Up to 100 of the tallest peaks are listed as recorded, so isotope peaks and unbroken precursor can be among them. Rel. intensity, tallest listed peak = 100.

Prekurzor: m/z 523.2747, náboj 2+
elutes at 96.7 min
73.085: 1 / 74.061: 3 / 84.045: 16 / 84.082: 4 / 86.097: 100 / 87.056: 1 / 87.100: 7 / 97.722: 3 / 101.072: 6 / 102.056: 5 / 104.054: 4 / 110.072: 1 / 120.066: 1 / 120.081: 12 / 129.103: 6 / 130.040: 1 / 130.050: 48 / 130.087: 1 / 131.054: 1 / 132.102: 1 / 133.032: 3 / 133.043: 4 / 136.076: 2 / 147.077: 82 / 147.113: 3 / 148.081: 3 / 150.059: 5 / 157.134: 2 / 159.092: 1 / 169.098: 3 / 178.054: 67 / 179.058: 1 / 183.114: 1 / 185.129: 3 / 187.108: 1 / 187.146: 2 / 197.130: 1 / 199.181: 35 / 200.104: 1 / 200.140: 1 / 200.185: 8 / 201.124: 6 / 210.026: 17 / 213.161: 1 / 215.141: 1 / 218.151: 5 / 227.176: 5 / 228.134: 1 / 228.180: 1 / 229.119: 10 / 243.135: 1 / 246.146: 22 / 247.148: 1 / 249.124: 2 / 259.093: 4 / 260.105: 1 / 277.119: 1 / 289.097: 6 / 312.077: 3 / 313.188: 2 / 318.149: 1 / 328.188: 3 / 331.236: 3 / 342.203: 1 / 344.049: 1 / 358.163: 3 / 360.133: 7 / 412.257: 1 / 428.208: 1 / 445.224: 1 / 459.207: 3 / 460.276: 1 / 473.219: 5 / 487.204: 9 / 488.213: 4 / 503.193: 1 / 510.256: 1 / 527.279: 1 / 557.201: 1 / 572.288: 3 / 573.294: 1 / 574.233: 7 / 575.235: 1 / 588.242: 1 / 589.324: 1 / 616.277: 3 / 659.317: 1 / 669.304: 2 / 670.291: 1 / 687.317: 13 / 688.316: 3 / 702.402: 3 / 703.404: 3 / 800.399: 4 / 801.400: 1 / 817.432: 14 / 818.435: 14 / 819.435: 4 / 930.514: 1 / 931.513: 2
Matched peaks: 84.045 [Q-NH3 immonium], 86.097 [L/I immonium], 87.100 [L/I immonium M+1], 101.072 [Q immonium], 130.050 [y1-NH3], 131.054 [y1-NH3 M+1], 133.043 [C(cam) immonium], 147.077 [y1], 148.081 [y1 M+1], 157.134 [int AL-CO], 185.129 [int AL], 200.104 [int QA], 201.124 [a2], 213.161 [int LV], 228.134 [y2-H2O], 229.119 [b2], 246.146 [y2], 247.148 [y2 M+1], 260.105 [int VC(+57.02)], 289.097 [int C(+57.02)Q], 313.188 [int QAL], 328.188 [b3], 342.203 [y3-NH3], 360.133 [int C(+57.02)QA], 412.257 [y4-H2O], 459.207 [int VC(+57.02)QA], 473.219 [int C(+57.02)QAL], 503.193 [int DVC(+57.02)Q], 616.277 [b5], 659.317 [a6], 669.304 [b6-H2O], 670.291 [b6-NH3], 687.317 [b6], 688.316 [b6 M+1], 800.399 [b7], 801.400 [b7 M+1], 817.432 [y7], 818.435 [y7 M+1], 819.435 [y7 M+2]
Candidate peptides: {"IDVC(+57.02)QALVQ": "high"}
Mods: carbamidomethylation on C4 | Molecular formula: C44H76N12O15S | Mass error: +7.1 ppm | Explained intensity: 60% | Backbone bonds with an ion: 6 of 8 | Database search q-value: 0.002 | Neutral mass: 1044.535 Da

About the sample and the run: Organism of origin: Nematostella vectensis. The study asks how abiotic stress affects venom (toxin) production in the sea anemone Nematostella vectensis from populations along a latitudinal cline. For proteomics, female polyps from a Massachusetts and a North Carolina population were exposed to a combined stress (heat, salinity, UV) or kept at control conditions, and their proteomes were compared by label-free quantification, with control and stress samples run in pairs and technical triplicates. Three female polyps per tube frozen in liquid nitrogen, lysed in 8 M urea/400 mM ammonium bicarbonate, centrifuged, BCA assay; 10 µg protein analysed by LC-MS/MS on Q Exactive Plus, label-free quantification, technical triplicates. Sample conditions: material: whole polyps (3 females pooled); strain: North Carolina population; treatment: control (20 °C, normal conditions). Digestion: trypsin. Method used for fragmentation: HCD.